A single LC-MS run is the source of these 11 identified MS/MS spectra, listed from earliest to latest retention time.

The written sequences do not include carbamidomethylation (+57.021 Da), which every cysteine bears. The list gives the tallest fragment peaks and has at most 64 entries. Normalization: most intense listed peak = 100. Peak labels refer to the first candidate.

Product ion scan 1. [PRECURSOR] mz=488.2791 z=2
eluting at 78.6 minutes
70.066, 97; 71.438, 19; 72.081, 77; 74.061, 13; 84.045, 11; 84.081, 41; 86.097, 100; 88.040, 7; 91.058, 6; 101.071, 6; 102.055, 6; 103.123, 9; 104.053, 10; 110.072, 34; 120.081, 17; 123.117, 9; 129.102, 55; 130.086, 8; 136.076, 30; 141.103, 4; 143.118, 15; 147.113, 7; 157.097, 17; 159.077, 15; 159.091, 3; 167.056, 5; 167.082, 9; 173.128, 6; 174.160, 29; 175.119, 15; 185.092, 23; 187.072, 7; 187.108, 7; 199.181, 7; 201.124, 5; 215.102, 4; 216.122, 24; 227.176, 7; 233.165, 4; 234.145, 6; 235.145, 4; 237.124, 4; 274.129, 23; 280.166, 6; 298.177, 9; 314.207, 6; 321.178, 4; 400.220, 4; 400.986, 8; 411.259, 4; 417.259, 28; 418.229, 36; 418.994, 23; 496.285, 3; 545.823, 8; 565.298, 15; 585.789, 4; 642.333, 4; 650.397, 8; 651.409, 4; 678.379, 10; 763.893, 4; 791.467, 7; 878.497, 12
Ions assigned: 147.113 (y1 +K), 234.145 (y2 +S), 321.178 (y3 +S), 418.229 (y4 +P), 565.298 (y5 +F), 678.379 (y6 +L), 791.467 (y7 +I), 878.497 (y8 +S), 185.092 (b2 +PS), 298.177 (b3 +I), 411.259 (b4 +L), 129.102 (y1-18), 130.086 (y1-17), 400.220 (y4-18), 167.082 (b2-18), 280.166 (b3-18), 157.097 (a2), 314.207 (int. SIL), 70.066 (immonium P), 84.081 (immonium K-17), 86.097 (immonium L/I), 120.081 (immonium F)
Top hit: PSILFPSSK
Assignment confidence: 99%

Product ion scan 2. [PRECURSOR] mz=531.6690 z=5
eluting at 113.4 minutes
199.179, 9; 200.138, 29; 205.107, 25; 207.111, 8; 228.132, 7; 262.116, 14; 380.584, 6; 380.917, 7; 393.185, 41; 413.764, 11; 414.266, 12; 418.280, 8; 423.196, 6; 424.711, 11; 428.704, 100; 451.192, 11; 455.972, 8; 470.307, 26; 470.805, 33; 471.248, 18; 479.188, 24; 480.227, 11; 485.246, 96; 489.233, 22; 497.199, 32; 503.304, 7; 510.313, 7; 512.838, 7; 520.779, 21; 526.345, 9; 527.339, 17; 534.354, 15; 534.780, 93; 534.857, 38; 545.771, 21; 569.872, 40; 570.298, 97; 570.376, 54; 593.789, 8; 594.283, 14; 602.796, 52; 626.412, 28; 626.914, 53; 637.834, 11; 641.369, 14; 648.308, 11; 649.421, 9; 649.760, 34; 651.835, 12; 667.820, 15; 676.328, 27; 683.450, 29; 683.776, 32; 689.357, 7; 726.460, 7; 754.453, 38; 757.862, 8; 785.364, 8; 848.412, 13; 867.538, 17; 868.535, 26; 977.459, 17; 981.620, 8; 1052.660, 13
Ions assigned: 848.412 (y6), 424.711 (y6(2+)), 977.459 (y7 +E), 489.233 (y7(2+)), 545.771 (y8(2+) +I), 602.796 (y9(2+) +N), 676.328 (y10(2+) +F), 757.862 (y11(2+) +Y), 648.308 (b5), 785.364 (b6 +H), 393.185 (b6(2+)), 428.704 (b7(2+) +A), 485.246 (b8(2+) +L), 534.780 (b9(2+) +V), 570.298 (b10(2+) +A), 651.835 (b11(2+) +Y), 480.227 (y7-18(2+)), 593.789 (y9-18(2+)), 594.283 (y9-17(2+)), 667.820 (y10-17(2+)), 200.138 (int. NI-28), 228.132 (int. NI), 262.116 (int. FN)
Top hit: RNDYVHALVAYFNIEFTRCHK at M+1
Assignment confidence: 99%

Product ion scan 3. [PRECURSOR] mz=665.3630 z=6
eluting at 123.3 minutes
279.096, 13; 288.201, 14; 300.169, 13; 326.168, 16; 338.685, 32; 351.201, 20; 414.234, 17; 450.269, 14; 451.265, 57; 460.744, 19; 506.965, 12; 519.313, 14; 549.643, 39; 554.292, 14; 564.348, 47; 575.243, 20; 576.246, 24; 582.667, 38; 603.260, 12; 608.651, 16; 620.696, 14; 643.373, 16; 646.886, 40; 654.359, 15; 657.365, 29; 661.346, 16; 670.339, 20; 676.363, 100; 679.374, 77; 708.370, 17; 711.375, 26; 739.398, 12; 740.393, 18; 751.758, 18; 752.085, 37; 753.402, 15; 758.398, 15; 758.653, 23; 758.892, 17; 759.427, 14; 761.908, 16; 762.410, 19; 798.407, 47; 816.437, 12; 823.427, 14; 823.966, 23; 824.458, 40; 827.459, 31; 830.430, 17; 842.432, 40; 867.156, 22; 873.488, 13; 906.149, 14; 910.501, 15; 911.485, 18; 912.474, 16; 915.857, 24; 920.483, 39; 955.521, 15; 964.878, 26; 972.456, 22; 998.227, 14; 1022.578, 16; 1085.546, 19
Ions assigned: 288.201 (y2 +LR), 451.265 (y3 +Y), 564.348 (y4 +I), 679.374 (y5 +D), 842.432 (y6 +Y), 955.521 (y7 +L), 761.908 (b13(2+)), 830.430 (b14(2+) +H), 670.339 (b16(3+) +YW), 762.410 (b13(2+) M+1)
Top hit: RPNVNLTSNHLLYHYWIAVSHKAPAFLYDIYLR at M+2
Assignment confidence: 85%
Close rivals: something else, probability 15%

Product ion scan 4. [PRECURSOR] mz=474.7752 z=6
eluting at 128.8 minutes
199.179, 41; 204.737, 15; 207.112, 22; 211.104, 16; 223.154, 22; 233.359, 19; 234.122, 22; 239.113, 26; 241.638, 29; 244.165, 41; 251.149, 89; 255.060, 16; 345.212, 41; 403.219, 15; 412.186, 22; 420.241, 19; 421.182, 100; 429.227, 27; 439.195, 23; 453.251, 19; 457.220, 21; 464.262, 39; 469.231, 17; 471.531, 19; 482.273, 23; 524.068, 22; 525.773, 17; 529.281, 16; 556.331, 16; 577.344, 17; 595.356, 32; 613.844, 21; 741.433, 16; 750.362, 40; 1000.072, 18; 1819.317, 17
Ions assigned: 244.165 (y2 +PK), 345.212 (y3 +T), 482.273 (y4 +H), 241.638 (y4(2+)), 595.356 (y5 +I), 420.241 (y7(2+) +ML), 613.844 (y10(2+) +KQM), 251.149 (b2 +LH), 750.362 (b6), 464.262 (y4-18), 577.344 (y5-18), 234.122 (b4-18(2+)), 223.154 (a2), 239.113 (int. HT)
Top hit: LHSFQHWLVKLIIKQMMLIHTPK at M+2
Assignment confidence: 85%
Close rivals: something else, probability 15%

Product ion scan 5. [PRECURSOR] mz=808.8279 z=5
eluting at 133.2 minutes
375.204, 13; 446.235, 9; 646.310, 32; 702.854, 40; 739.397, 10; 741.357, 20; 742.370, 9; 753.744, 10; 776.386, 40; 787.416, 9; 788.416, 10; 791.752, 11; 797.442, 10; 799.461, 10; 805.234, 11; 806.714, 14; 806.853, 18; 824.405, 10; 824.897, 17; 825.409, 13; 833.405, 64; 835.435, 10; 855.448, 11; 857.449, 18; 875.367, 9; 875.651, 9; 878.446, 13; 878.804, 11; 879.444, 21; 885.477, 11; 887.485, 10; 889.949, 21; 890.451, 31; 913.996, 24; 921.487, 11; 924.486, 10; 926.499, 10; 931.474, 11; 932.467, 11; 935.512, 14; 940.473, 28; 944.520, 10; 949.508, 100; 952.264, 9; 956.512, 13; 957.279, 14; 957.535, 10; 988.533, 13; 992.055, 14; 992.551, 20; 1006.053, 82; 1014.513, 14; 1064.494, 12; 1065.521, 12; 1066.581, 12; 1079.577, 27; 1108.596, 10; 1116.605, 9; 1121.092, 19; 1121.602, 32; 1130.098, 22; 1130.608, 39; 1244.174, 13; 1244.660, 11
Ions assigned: 375.204 (y3 +AER), 446.235 (y4 +A), 741.357 (y7 +GHT), 1064.494 (y10 +DAH), 646.310 (y12(2+) +NI), 702.854 (y13(2+) +L), 776.386 (y14(2+) +F), 833.405 (y15(2+) +N), 889.949 (y16(2+) +L), 940.473 (y17(2+) +T), 1244.660 (y34(3+)), 857.449 (b16(2+)), 913.996 (b17(2+) +L), 949.508 (b18(2+) +A), 1006.053 (b19(2+) +L), 1079.577 (b20(2+) +F), 1130.098 (b21(2+) +T), 753.744 (b21(3+)), 824.405 (y15-18(2+)), 824.897 (y15-17(2+)), 931.474 (y17-18(2+)), 1121.092 (b21-18(2+)), 1121.602 (b21-17(2+)), 890.451 (y16(2+) M+1), 1130.608 (b21(2+) M+1)
Top hit: GTFEETVPRAPRVSVSLALFTLNFLNIDAHGHTAAER at M+3
Assignment confidence: 85%
Close rivals: something else, probability 15%

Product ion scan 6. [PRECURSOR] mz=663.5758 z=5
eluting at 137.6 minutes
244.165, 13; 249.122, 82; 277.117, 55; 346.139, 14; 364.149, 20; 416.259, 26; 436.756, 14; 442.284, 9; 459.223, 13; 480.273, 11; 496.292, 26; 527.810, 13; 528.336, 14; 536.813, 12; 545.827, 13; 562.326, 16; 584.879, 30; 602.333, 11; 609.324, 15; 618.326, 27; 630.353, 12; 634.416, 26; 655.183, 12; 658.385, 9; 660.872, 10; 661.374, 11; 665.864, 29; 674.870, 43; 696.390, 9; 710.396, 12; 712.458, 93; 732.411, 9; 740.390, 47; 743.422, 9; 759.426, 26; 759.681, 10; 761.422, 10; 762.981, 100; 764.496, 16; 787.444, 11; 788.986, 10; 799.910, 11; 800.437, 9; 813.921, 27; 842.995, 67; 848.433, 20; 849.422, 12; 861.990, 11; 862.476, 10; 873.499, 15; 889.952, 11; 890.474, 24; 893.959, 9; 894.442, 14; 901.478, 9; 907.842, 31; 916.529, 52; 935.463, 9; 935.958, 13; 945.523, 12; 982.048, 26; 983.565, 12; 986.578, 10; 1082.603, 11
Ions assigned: 416.259 (y4), 658.385 (y6 +LE), 528.336 (y9(2+) +LRK), 584.879 (y10(2+) +L), 634.416 (y11(2+) +V), 442.284 (y12(3+) +G), 712.458 (y13(2+) +V), 762.981 (y14(2+) +T), 842.995 (y15(2+) +C), 916.529 (y16(2+) +F), 982.048 (y17(2+) +M), 907.842 (y24(3+)), 277.117 (b2 +FE), 364.149 (b3 +S), 618.326 (b11(2+)), 674.870 (b12(2+) +I), 740.390 (b13(2+) +M), 813.921 (b14(2+) +F), 346.139 (b3-18), 459.223 (b4-18), 609.324 (b11-18(2+)), 665.864 (b12-18(2+)), 935.463 (b16-18(2+)), 935.958 (b16-17(2+)), 249.122 (a2)
Top hit: FESILPRPHASIMFCTVGVLLRKLEAGIR at M+3
Assignment confidence: 99%

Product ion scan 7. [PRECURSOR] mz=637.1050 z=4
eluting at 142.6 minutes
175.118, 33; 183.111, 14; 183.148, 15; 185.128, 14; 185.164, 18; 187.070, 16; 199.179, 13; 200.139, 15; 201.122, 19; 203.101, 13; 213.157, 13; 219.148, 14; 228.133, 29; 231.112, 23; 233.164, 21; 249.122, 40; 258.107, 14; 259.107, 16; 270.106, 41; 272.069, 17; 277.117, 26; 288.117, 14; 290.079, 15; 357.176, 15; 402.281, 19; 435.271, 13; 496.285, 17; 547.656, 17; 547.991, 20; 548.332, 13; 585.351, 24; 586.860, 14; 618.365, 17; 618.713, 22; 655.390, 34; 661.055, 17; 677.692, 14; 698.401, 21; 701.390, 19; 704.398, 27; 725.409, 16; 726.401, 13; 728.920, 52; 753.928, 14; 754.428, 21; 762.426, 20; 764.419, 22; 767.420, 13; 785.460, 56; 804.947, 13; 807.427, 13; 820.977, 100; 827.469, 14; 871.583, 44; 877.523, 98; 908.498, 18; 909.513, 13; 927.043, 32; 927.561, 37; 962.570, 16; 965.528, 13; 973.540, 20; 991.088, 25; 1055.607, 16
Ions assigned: 175.118 (y1 +R), 402.281 (y3 +KV), 618.365 (y5 +TD), 586.860 (y10(2+)), 655.390 (y11(2+) +H), 728.920 (y12(2+) +F), 785.460 (y13(2+) +L), 820.977 (y14(2+) +A), 547.656 (y14(3+)), 877.523 (y15(2+) +I), 585.351 (y15(3+)), 927.043 (y16(2+) +V), 962.570 (y17(2+) +A), 991.088 (y18(2+) +G), 661.055 (y18(3+)), 1055.607 (y19(2+) +E), 288.117 (b3 +GTE), 270.106 (b3-18), 185.128 (int. IA), 185.164 (int. VI-28), 187.070 (int. EG), 213.157 (int. VI), 228.133 (int. GAV), 249.122 (int. EF-28), 258.107 (int. EGA), 259.107 (int. EF-18), 277.117 (int. EF), 357.176 (int. EGAV), 435.271 (int. HLLA), 547.991 (y14(3+) M+1)
Top hit: GTEFEGAVIALFHLLATRTDKVR at M+1
Assignment confidence: 99%

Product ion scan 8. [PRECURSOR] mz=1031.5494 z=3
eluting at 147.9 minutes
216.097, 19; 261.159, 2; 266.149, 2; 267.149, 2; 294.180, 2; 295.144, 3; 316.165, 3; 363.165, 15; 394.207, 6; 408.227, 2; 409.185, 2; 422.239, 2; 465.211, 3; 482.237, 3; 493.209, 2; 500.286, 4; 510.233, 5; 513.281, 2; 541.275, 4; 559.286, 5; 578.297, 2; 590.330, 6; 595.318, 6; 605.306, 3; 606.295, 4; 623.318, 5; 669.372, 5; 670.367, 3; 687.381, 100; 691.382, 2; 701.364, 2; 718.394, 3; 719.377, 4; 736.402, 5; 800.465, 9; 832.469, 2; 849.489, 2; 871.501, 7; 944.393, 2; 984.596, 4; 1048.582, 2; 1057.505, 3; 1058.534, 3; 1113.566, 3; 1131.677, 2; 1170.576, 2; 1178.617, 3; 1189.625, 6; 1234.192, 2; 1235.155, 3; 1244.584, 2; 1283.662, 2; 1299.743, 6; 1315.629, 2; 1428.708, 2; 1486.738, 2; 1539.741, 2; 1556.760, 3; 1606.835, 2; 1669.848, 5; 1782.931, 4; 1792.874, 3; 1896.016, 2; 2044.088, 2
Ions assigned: 294.180 (y2 +FK), 422.239 (y3 +Q), 590.330 (y5 +PA), 687.381 (y6 +P), 800.465 (y7 +I), 871.501 (y8 +A), 1299.743 (y12), 1606.835 (y14 +CF), 1178.617 (y21(2+)), 1235.155 (y22(2+) +L), 216.097 (b2 +TN), 363.165 (b3 +F), 510.233 (b4 +F), 623.318 (b5 +L), 736.402 (b6 +L), 849.489 (b7 +L), 1048.582 (b9 +QA), 1792.874 (b15), 1113.566 (y20-17(2+)), 493.209 (b4-17), 605.306 (b5-18), 606.295 (b5-17), 718.394 (b6-18), 719.377 (b6-17), 482.237 (a4), 595.318 (a5), 261.159 (int. FL), 266.149 (int. PPA), 267.149 (int. FF-28), 295.144 (int. FF), 316.165 (int. FPA), 394.207 (int. PPAQ), 408.227 (int. FFL), 409.185 (int. NFF), 500.286 (int. PAFLA), 541.275 (int. PPAQF)
Top hit: TNFFLLLQAVNSHCFPAFLAIPPAQFK at M+1
Assignment confidence: 99%

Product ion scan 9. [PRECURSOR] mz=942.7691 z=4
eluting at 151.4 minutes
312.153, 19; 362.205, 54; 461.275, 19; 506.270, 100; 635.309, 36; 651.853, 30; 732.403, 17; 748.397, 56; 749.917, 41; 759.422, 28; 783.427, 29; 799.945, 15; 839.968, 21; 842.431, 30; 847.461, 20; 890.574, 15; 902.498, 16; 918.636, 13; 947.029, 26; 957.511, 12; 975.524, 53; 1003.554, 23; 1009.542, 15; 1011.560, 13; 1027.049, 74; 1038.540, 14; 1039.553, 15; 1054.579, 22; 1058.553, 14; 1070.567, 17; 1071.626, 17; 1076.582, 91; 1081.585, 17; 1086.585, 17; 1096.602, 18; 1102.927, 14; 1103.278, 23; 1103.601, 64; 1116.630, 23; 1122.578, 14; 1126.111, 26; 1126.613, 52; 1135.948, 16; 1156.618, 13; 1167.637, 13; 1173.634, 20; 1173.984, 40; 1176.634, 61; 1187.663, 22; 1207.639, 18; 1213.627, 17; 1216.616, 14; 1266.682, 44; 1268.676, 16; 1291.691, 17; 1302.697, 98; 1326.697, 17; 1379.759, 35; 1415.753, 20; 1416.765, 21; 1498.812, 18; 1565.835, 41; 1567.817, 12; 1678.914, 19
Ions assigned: 506.270 (y4), 635.309 (y5 +E), 748.397 (y6 +L), 847.461 (y7 +V), 975.524 (y8 +Q), 1103.601 (y9 +K), 1266.682 (y10 +Y), 1379.759 (y11 +L), 1565.835 (y12 +W), 783.427 (y12(2+)), 1678.914 (y13 +L), 839.968 (y13(2+)), 947.029 (y15(2+) +TL), 1027.049 (y16(2+) +C), 1076.582 (y17(2+) +V), 1126.111 (y18(2+) +V), 1176.634 (y19(2+) +T), 1102.927 (y28(3+)), 1135.948 (y29(3+) +V), 1173.634 (y30(3+) +L), 362.205 (b3 +TFL), 461.275 (b4 +V), 902.498 (b8), 1003.554 (b9 +T), 1116.630 (b10 +L), 1187.663 (b11 +A), 1302.697 (b12 +D), 651.853 (b12(2+)), 1415.753 (b13 +I), 957.511 (y8-18), 1086.585 (y9-17), 1167.637 (y19-18(2+)), 1498.812 (b14-18), 749.917 (b14-18(2+)), 799.945 (b15-17(2+)), 1126.613 (y18(2+) M+1), 1416.765 (b13 M+1)
Top hit: TFLVGERVTLADITVVCTLLWLYKQVLEPSFR at M+1
Assignment confidence: 99%

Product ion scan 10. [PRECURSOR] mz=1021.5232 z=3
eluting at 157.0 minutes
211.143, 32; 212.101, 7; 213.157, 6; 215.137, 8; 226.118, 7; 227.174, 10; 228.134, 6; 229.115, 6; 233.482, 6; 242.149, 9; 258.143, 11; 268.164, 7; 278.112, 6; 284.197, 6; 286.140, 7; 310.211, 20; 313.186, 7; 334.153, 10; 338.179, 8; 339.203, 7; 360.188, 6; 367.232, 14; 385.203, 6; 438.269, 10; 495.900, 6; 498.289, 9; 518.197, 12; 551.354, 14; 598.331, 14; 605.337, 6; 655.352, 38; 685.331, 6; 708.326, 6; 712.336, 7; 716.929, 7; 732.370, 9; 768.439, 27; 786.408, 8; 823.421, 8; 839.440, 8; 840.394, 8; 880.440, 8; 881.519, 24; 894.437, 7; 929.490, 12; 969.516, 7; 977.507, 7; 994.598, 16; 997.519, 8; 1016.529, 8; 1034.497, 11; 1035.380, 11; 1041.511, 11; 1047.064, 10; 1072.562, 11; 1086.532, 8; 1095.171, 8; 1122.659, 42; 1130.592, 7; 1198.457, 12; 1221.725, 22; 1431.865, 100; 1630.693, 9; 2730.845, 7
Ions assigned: 338.179 (y2 +YR), 598.331 (y4 +FL), 655.352 (y5 +G), 768.439 (y6 +I), 881.519 (y7 +L), 994.598 (y8 +I), 1122.659 (y10 +GA), 1221.725 (y11 +V), 1431.865 (y13 +PI), 1035.380 (b9), 1198.457 (b10 +Y), 211.143 (int. PI), 213.157 (int. IV), 227.174 (int. IL), 228.134 (int. VGA), 242.149 (int. GAI), 284.197 (int. LIG), 310.211 (int. VPI), 334.153 (int. WF), 367.232 (int. PIVG), 438.269 (int. PIVGA), 551.354 (int. PIVGAI)
Top hit: NNSCQSSWAYWFVPIVGAILIGFLYR at M+1
Assignment confidence: 90%

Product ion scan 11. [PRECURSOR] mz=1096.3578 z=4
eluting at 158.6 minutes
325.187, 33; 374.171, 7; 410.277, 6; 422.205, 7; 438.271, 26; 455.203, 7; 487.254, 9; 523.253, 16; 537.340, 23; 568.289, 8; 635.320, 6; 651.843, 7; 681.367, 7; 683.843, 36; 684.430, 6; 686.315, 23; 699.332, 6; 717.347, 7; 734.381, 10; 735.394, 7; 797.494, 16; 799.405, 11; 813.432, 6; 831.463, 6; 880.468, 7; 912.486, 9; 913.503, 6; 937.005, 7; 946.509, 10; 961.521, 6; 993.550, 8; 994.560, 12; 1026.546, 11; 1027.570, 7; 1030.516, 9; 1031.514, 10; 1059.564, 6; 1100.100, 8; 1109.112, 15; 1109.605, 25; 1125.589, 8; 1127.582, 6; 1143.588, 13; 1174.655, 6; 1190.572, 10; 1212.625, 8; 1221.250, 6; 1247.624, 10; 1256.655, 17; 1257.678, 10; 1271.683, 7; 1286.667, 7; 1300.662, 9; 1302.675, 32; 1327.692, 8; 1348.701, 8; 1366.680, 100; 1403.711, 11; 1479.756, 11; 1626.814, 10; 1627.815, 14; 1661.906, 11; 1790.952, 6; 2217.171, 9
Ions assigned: 422.205 (y3 +M(ox)QK), 523.253 (y4 +T), 686.315 (y5 +Y), 799.405 (y6 +I), 912.486 (y7 +L), 1026.546 (y8 +N), 1212.625 (y9 +W), 635.320 (y10(2+) +G), 1366.680 (y11 +P), 683.843 (y11(2+)), 1479.756 (y12 +L), 1626.814 (y13 +F), 717.347 (b6), 1030.516 (b9 +IEA), 1143.588 (b10 +L), 1256.655 (b11 +L), 1059.564 (b18(2+)), 2217.171 (b19 +V), 1109.112 (b19(2+)), 1302.675 (y11-64), 651.843 (y11-64(2+)), 1661.906 (y14-64), 699.332 (b6-18), 1125.589 (b10-18), 937.005 (b16-18(2+)), 993.550 (b17-18(2+)), 1100.100 (b19-18(2+)), 325.187 (int. VPGA), 374.171 (int. PFE), 438.271 (int. PGAVL), 455.203 (int. PGWN), 487.254 (int. PFEL), 537.340 (int. PGAVLV), 568.289 (int. PGWNL), 681.367 (int. PGWNLI), 1031.514 (b9 M+1), 1109.605 (b19(2+) M+1), 1627.815 (y13 M+1)
Top hit: ETPFELIEALLKYIETLNVPGAVLVFLPGWNLIYTM(ox)QK at M+3
Assignment confidence: 85%
Close rivals: ETPFELIEALLKYIETLN(deam)VPGAVLVFLPGWNLIYTM(ox)QK at M+2, probability 5%
The extra dalton could be deamidation or an isotope peak.

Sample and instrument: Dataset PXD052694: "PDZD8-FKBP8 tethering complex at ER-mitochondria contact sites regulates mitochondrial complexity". Sample from Mus musculus. The sample: strain: Neuro2a; material: cells; genotype: Pdzd8-V5-TurboID knock-in; treatment: biotin; dose: 50 µM; time: 30 min; medium: DMEM complete; extract: streptavidin-enriched biotinylated peptides. For digestion, trypsin was used. Data were collected on Q Exactive.